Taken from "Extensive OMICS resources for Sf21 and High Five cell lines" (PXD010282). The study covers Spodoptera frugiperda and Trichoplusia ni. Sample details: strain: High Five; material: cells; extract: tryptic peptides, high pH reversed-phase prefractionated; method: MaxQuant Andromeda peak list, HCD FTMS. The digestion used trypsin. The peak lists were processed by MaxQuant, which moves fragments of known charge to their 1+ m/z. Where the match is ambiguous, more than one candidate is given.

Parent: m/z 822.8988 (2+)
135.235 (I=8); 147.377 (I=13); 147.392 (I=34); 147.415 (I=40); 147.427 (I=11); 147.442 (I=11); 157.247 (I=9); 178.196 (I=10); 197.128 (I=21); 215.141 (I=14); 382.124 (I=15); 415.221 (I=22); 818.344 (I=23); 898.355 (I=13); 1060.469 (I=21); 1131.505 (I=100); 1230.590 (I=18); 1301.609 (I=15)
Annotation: y7 = 818.344, y9 = 1060.469, y10 = 1131.505, y11 = 1230.590, y12 = 1301.609, b2 = 215.141, b4 = 415.221, b2-H2O = 197.128
Likeliest peptide: LTEAVAEITSHC(+57.02)ADK
Chance of being right: 0.90
Modifications: carbamidomethylation on C12; Chemical formula: C68H113N19O26S; Precursor mass error: +0.3 ppm; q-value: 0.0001; Measured neutral mass: 1643.783 Da